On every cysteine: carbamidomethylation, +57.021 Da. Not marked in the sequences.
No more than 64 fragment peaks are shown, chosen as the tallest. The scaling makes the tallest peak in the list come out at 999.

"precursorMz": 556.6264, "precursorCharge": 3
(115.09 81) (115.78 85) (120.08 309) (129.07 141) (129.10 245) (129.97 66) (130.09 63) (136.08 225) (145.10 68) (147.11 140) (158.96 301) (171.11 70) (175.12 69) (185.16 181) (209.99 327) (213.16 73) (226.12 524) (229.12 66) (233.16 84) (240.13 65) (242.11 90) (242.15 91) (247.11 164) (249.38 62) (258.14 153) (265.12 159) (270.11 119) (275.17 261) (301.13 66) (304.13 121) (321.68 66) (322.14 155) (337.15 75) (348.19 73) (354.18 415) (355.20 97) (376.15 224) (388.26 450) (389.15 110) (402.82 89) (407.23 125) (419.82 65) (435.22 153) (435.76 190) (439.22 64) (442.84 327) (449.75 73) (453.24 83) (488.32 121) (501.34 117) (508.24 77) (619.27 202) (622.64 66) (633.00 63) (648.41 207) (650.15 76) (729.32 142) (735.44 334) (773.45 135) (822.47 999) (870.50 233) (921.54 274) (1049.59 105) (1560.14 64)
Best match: EYTPQQVSSFILQK
Confidence in the match: secure
Other candidates: none
Modifications: none
Chemical formula: C76H118N18O24
Theoretical neutral mass: 1666.8566 Da
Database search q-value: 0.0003
Protein: Chaperone protein DnaK (dnaK, A0A060HMF2)
Position in protein: 89-102
Protein's organism: Nitrososphaera viennensis
Observed mass: 1666.857 Da
Order not fixed by the main ion series: E1-Q5
Annotation:
120.08	imm F
129.10	y1-H2O
130.09	y1-NH3
136.08	imm Y
147.11	y1
226.12	internal PQ
242.15	internal LQ
258.14	y2-NH3
265.12	a2
275.17	y2
304.13	internal SSF-H2O
322.14	internal SSF
348.19	internal SFI
354.18	internal PQQ
376.15	b3-H2O
388.26	y3
435.22	internal SSFI
453.24	internal PQQV
501.34	y4
619.27	b5
648.41	y5
729.32	b6-H2O
735.44	y6
822.47	y7
921.54	y8
1049.59	y9

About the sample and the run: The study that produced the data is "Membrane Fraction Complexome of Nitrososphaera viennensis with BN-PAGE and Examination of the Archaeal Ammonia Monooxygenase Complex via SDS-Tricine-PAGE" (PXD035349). The sample derives from Nitrososphaera viennensis EN76. Peptides were produced with trypsin as the protease. Instrument: Q Exactive HF. Fragment m/z values are singly charged equivalents where a charge could be assigned, and as recorded otherwise.